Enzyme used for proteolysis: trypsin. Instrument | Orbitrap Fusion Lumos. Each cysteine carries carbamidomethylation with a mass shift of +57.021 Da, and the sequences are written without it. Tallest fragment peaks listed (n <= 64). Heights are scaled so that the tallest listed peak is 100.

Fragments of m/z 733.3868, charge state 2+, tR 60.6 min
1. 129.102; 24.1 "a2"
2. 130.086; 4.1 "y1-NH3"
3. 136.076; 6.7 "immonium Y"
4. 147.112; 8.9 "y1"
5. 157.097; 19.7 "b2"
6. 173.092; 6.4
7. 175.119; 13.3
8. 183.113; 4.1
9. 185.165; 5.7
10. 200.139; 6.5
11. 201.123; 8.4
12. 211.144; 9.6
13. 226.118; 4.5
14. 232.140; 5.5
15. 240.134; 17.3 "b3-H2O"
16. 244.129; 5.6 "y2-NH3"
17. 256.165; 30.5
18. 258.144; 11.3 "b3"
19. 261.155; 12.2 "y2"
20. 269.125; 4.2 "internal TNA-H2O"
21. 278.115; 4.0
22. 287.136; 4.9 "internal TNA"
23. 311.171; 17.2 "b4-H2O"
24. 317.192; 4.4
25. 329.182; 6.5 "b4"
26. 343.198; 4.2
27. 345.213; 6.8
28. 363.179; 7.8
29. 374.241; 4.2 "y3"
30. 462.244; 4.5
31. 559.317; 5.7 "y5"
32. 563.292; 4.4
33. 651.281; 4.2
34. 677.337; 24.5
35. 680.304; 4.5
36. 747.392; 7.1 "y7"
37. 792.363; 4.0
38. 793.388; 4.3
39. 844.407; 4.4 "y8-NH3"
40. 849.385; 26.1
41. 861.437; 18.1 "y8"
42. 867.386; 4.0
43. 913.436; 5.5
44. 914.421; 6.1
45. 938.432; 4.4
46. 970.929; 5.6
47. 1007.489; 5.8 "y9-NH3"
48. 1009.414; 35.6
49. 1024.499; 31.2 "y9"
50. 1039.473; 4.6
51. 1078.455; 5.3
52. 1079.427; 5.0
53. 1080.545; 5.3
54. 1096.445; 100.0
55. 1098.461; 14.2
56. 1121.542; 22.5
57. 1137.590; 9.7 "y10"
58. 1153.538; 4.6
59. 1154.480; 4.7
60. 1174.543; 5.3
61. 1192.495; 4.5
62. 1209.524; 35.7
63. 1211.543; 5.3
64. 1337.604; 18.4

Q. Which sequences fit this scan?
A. GVTALYNSTNAINK
Conf.: 99%
Apparently also in the isolation window: GVVISCGDNTVMGR [z=2] - y1 175.119, y2 232.140, b3 256.165, y3 363.179, y5 563.292, y6 677.337, y7 792.363, y8 849.385, y9 1009.414, y10 1096.445, y11 1209.524